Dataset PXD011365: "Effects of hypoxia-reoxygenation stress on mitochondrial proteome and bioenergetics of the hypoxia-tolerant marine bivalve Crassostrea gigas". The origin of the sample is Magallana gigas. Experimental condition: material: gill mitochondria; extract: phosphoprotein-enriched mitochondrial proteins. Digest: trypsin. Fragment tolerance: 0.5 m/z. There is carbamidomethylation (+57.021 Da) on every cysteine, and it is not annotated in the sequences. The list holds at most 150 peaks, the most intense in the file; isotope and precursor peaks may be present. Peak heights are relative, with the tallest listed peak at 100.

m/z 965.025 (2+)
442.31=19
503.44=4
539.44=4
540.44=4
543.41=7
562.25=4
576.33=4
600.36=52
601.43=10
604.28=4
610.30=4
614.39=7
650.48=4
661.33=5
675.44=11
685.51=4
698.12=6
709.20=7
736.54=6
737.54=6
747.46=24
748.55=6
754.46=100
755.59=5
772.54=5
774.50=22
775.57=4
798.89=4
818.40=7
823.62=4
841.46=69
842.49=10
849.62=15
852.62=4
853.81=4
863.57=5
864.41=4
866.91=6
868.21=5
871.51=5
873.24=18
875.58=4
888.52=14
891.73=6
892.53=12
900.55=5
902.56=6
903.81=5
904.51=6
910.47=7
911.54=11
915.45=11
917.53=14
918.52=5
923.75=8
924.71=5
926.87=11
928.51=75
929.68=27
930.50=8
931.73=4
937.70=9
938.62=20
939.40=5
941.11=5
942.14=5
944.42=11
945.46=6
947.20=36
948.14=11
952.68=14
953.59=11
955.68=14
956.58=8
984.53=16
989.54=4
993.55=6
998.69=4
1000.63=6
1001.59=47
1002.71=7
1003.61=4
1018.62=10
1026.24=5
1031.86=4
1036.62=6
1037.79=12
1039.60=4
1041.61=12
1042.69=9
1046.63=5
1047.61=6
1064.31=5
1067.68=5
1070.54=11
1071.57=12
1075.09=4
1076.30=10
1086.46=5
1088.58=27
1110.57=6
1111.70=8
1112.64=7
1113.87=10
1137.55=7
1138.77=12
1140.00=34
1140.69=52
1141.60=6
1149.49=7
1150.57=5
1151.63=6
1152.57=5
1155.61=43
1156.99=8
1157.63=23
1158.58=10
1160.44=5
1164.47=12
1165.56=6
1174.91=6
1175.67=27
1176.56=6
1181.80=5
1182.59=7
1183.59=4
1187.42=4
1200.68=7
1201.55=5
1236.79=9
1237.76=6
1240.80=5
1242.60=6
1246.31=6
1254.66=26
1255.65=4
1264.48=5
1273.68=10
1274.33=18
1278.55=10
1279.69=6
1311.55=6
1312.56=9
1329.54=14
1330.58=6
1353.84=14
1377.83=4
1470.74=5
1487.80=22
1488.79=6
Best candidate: LADYLVVNISSPNTPGLR, 99%
Modified residues: none; Chemical formula: C86H141N23O27; Theoretical neutral mass: 1928.0367 Da; Share of listed intensity explained: 42%; Backbone bonds with an ion: 10 of 17; Measured neutral mass: 1928.035 Da; Residues the ladder does not order: L1-A2, D3-L5, P12-N13, P15-R18
Fragment assignments:
- 442.31: y4
- 543.41: y5
- 576.33: b5
- 675.44: b6
- 754.46: y7
- 755.59: y7 13C
- 774.50: b7
- 775.57: b7 13C
- 841.46: y8
- 842.49: y8 13C
- 871.51: b8-NH3
- 873.24: y16^2
- 888.52: b8
- 910.47: y9-H2O
- 928.51: y9
- 929.68: y9 13C
- 984.53: b9-NH3
- 1001.59: b9
- 1002.71: b9 13C
- 1041.61: y10
- 1042.69: y10 13C
- 1070.54: b10-H2O
- 1071.57: b10-NH3
- 1088.58: b10
- 1155.61: y11
- 1157.63: b11-H2O
- 1175.67: b11
- 1176.56: b11 13C
- 1254.66: y12
- 1353.84: y13
- 1470.74: b14-NH3
- 1487.80: b14
- 1488.79: b14 13C